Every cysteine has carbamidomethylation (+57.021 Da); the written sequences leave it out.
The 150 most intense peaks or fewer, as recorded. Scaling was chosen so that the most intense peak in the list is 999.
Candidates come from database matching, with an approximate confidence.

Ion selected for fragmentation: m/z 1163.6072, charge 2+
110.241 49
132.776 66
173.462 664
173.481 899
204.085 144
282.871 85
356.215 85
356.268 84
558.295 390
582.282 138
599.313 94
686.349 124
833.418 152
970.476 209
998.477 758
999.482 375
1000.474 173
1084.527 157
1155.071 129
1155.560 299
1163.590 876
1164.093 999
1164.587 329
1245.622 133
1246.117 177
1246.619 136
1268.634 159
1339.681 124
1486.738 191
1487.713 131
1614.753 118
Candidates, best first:
- ALNTGAALQFALANHFQPAAGSR [probable]
Precursor error: +0.9 ppm; Cleavages seen: 10 of 22; Protein match: Collagen alpha-3(VI) chain-like protein (ROHU_018803, A0A498NB91); Precursor neutral mass: 2325.200 Da; Stretches of unproven order: A1-A7, L8-Q9, P18-R23
Ions assigned: [(558.30, "y6"), (582.28, "b7-NH3"), (599.31, "b7"), (686.35, "y7"), (833.42, "y8"), (970.48, "y9"), (1084.53, "y10"), (1155.07, "prec-NH3++"), (1155.56, "y11"), (1163.59, "prec++"), (1164.09, "prec++ M+1"), (1164.59, "prec++ M+2"), (1268.63, "y12"), (1339.68, "y13"), (1486.74, "y14")]

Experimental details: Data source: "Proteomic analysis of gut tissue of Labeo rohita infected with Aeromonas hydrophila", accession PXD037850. The sample derives from Labeo rohita. Sample conditions: material: intestine tissue; treatment: vehicle (PBS injection); time: 48 hours post infection. Cleavage enzyme: trypsin. These are HCD spectra acquired on Orbitrap Fusion.